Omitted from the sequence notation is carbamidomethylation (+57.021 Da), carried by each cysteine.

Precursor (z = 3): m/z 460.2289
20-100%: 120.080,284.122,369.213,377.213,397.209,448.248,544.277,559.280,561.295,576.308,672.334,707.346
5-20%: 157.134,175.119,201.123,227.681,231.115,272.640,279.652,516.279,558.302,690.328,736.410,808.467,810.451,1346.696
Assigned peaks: 175.119 -> y1, 377.213 -> y3, 448.248 -> y4, 576.308 -> y5, 707.346 -> y6, 284.122 -> b3, 397.209 -> b4, 544.277 -> b5, 672.334 -> b6, 558.302 -> y5-H2O, 559.280 -> y5-NH3, 279.652 -> y5-H2O²⁺, 690.328 -> y6-NH3, 369.213 -> a4, 516.279 -> a5, 120.080 -> Imm-F
Best candidate: PADIFQMQATTR
P(correct): 0.99
Monoisotopic mass: 1377.6711 Da
Matched intensity: 83%
Bonds covered: 8 of 11
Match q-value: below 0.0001
Protein: Fibulin-5 (FBLN5, Q9UBX5)
Residues: 362-373
Specificity: one end was not made by the enzyme

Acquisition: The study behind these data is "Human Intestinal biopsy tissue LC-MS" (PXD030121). Species sampled: Homo sapiens. Proteomic analysis of colon biopsy tissue from ulcerative colitis patients, comparing responders and non-responders to infliximab, and severe versus mild disease without infliximab history. The aim is to identify candidate drug targets and predictors of non-response to infliximab. Recorded for this sample: material: colon biopsy tissue; clinical group: severe ulcerative colitis; treatment: none (no infliximab history). The peptides result from digestion with trypsin. MS instrument: Orbitrap Exploris 480 | fragmentation: HCD.